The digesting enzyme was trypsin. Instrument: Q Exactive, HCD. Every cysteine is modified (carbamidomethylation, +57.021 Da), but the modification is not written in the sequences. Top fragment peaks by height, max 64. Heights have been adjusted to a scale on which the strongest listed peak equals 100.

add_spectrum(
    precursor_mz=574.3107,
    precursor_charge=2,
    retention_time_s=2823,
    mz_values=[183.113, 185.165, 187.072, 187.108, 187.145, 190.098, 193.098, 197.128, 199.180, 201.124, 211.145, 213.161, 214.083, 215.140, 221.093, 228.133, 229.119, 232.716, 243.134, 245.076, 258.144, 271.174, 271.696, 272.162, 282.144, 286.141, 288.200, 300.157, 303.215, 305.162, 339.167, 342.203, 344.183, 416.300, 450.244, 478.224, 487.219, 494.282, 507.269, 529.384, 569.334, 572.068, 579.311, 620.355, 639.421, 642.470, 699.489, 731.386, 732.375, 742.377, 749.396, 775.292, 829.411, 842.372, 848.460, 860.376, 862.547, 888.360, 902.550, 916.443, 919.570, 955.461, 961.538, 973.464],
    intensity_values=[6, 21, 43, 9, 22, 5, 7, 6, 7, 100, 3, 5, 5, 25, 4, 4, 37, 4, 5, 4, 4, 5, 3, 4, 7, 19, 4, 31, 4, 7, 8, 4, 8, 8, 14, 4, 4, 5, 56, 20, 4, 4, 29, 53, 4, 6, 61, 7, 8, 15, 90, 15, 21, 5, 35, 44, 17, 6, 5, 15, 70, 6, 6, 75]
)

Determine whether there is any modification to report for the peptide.
No, none.

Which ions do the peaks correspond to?
450.244 y4, 507.269 y5, 620.355 y6, 749.396 y7, 848.460 y8, 961.538 y9, 187.072 b2, 300.157 b3, 305.162 y2-17, 731.386 y7-18, 732.375 y7-17, 282.144 b3-18, 272.162 a3, 228.133 IGG internal, 342.203 ELV internal

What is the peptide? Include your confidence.
GELVEIGGAFR (99%)

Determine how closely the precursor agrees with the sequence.
Since the calculated m/z is 574.3089, the error works out to +3.1 ppm.

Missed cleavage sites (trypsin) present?
None present.

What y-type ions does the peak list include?
y4, y5, y6, y7, y8 and y9.